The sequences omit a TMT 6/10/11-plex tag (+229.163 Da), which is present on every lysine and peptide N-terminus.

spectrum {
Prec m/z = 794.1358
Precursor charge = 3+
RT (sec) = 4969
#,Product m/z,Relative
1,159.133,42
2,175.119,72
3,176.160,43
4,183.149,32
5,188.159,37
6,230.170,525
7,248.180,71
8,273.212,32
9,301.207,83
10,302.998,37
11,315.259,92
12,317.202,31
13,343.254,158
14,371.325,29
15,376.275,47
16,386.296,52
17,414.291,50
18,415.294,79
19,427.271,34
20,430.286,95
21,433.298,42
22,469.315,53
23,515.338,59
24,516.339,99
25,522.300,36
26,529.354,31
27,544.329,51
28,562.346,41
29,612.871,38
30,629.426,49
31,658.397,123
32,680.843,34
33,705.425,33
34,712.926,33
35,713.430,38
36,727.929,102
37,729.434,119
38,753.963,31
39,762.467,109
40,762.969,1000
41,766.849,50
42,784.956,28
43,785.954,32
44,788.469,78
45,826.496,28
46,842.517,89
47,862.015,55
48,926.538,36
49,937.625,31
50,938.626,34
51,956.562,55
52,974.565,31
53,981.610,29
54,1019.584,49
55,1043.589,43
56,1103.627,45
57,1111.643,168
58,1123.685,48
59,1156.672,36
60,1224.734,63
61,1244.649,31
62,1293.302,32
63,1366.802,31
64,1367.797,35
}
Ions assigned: 230.170 tag ion, 343.254 b1, 658.397 b4, 729.434 b5, 430.286 b2, 315.259 a1, 842.517 b6, 788.469 precursor-NH3^3+, 1224.734 y7, 956.562 b7, 862.015 y12^2+, 469.315 y4^2+, 1019.584 y15^2+, 1123.685 y6, 376.275 y1, 1043.589 b8, 433.298 y2, 562.346 y6^2+, 612.871 y7^2+, 713.430 y9^2+ M+1, 926.538 y13^2+, 1156.672 b9, 938.626 y4 M+1, 712.926 y9^2+, 974.565 b14^2+, 937.625 y4, 529.354 b3, 826.496 y11^2+
Interpretation: LSVEALNSLTGEFKGK (confident, 99%)
Share of listed intensity explained: 43%
Bond coverage: 13 of 15
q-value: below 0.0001
Protein: Creatine kinase M-type (CKM, F7BR99)
Organism: Equus caballus
Order taken from the database: G11-E12, F13-K14

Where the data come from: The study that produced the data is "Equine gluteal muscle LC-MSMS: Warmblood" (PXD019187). The sample material stems from Equus caballus. Sample conditions: strain: Warmblood; material: gluteus medius muscle; mixed groups: myofibrillar myopathy and control horses in one TMT10 set; extract: RIPA buffer protein extract, tryptic peptides. Proteins were proteolysed with trypsin. Tandem mass spectra were obtained on Q Exactive HF.